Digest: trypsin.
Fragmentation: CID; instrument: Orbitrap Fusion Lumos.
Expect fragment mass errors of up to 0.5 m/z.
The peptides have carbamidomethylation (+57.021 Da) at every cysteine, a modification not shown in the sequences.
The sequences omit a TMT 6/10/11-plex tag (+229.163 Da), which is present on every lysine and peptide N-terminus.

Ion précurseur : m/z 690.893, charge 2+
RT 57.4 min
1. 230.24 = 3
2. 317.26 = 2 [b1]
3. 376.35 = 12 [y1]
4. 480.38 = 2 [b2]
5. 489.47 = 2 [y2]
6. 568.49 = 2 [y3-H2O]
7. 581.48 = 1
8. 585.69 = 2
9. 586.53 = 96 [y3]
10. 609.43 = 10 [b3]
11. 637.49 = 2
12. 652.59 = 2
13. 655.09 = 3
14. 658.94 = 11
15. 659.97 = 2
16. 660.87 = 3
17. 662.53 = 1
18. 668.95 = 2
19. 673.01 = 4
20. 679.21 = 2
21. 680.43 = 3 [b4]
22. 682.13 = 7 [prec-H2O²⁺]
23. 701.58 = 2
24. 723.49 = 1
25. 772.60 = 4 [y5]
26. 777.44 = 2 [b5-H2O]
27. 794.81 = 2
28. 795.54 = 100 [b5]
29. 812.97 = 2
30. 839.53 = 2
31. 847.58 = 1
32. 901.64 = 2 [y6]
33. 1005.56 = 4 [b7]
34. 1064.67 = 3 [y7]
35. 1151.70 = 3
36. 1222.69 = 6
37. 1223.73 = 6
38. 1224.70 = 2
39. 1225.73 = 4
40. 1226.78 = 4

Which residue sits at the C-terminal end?
Lysine, symbol K.

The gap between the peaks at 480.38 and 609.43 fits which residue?
The gap is 129.05, which matches glutamate (E), residue mass 129.04.

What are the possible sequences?
SYEADPLK (prob. 0.99)

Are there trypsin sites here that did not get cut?
No site was missed.

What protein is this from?
Glutathione S-transferase C-terminal domain-containing protein (GSTCD, Q8NEC7), residues 116 to 123.

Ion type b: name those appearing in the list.
b1, b2, b3, b4, b5 and b7.

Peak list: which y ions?
y1, y2, y3, y5, y6 and y7.